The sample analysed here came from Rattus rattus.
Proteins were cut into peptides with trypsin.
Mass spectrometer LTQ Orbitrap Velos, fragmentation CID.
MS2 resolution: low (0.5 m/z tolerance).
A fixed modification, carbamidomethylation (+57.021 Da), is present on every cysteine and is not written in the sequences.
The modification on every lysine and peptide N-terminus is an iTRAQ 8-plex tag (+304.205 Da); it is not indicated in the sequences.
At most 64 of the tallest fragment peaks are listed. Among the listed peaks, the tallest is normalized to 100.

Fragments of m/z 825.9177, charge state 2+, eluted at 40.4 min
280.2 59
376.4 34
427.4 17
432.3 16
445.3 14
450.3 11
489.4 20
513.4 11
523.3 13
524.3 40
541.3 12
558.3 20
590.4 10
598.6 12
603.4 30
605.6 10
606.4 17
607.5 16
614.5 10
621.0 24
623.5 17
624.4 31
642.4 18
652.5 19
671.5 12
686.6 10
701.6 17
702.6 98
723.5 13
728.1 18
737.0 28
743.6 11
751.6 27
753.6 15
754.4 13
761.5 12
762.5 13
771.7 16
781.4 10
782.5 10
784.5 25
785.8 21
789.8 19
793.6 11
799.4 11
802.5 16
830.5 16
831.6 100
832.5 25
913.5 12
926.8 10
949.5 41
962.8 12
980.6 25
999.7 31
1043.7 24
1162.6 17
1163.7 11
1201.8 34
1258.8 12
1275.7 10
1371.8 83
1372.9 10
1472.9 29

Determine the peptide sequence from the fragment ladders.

The precursor at m/z 825.9177, charge 2+, has a neutral mass of 1649.821 Da.

Here is the y series, read from the C-terminus and starting from water plus a proton (19.018):
y2 280.2: +261.2 = maybe C(+57.02) + T, or F + N, or M(+15.99) + N; order not shown
y4 450.3: +170.1 = maybe A + V, or G + L/I; order not shown
y 723.5: +273.2 = maybe C(+57.02) + L/I, or S + W; order not shown
y 949.5: +226.0 = maybe E + P, or L/I + L/I; order not shown
y 1162.6: +213.1 = maybe G + R, or N + V; order not shown
y 1275.7: +113.1 = L/I
Beyond the last y ion, up to the whole peptide (MH+): 375.1 = A with the terminal +304.21

b series (read from the N-terminus; start 1.007, a proton):
b1 376.4: +375.4 = A with the terminal +304.21
b2 489.4: +113.0 = L/I
b3 603.4: +114.0 = N
b4 702.6: +99.2 = V
b5 831.6: +129.0 = E
b7 1043.7: +212.1 = maybe D + P, or L/I + V; order not shown
b9 1201.8: +158.1 = maybe A + S, or G + T; order not shown
b10 1258.8: +57.0 = G
b11 1371.8: +113.0 = L/I
b12 1472.9: +101.1 = T
Last b ion to MH+ minus water: 159.9 = C(+57.02)

Given the precursor mass, the b ion at 831.6 and the y ion at 723.5 break bonds that are 96.7 apart: P
Given the precursor mass, the b ion at 1043.7 and the y ion at 723.5 break bonds that are 115.4 apart: D

Result: ALNVEPD[gap 158.1]GLTC, incomplete where a mass is shown. Mass does not tell L from I, so L stands for either.

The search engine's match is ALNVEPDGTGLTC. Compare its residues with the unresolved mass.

Gap 158.1 -> GT (158.069)
Peptide mass: 1649.824 Da (calculated).

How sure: 99%
Fragment annotation:
y2: 280.2
b1: 376.4
y4-18: 432.3
y4: 450.3
b2: 489.4
y6-18: 590.4
b3: 603.4
b4: 702.6
y7: 723.5
b5: 831.6
b5 isotope: 832.5
y9: 949.5
b7: 1043.7
y11: 1162.6
y11 isotope: 1163.7
b9: 1201.8
b10: 1258.8
y12: 1275.7
b11: 1371.8
b11 isotope: 1372.9
b12: 1472.9